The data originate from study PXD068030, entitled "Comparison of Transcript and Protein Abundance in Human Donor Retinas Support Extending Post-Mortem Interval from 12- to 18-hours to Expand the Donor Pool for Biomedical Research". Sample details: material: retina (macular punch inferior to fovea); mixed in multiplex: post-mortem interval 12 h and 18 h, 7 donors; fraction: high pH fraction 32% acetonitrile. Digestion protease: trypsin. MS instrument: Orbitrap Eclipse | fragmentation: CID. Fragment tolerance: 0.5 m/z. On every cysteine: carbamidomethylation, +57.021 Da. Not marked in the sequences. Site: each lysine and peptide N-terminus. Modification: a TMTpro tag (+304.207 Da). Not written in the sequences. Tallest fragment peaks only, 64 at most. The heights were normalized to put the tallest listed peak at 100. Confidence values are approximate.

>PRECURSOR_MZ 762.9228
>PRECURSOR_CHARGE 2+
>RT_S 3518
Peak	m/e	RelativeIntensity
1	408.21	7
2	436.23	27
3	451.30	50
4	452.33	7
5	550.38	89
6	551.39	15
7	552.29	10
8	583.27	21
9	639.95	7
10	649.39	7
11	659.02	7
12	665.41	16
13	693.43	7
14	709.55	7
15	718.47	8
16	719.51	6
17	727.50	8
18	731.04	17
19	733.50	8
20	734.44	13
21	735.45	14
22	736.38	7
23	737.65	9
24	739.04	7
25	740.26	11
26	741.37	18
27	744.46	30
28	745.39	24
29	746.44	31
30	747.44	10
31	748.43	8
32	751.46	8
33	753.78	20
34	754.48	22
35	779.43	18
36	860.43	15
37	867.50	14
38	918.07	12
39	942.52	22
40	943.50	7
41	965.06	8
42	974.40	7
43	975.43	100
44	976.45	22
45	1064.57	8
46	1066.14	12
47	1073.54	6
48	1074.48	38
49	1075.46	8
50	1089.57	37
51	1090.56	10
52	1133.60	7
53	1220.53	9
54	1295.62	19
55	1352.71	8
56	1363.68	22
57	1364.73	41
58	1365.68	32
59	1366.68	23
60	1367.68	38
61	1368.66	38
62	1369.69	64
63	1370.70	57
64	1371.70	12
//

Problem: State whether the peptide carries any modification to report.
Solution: Nope.

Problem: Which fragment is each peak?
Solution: [(451.30, "y(1) +K"), (550.38, "y(2) +V"), (665.41, "y(3) +D"), (779.43, "y(4) +N"), (942.52, "y(5) +Y"), (1089.57, "y(6) +F"), (436.23, "b(1) +M"), (583.27, "b(2) +F"), (746.44, "b(3) +Y"), (860.43, "b(4) +N"), (975.43, "b(5) +D"), (1074.48, "b(6) +V"), (408.21, "a(1)"), (718.47, "a(3)"), (753.78, "precursor-H2O 2+"), (452.33, "y(1) isotope"), (551.39, "y(2) isotope"), (747.44, "b(3) isotope"), (943.50, "y(5) isotope"), (976.45, "b(5) isotope"), (1075.46, "b(6) isotope"), (1090.56, "y(6) isotope")]

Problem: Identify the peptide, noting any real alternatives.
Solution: MFYNDVK (confidence 0.99)

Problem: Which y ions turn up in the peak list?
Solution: y1, y2, y3, y4, y5 and y6.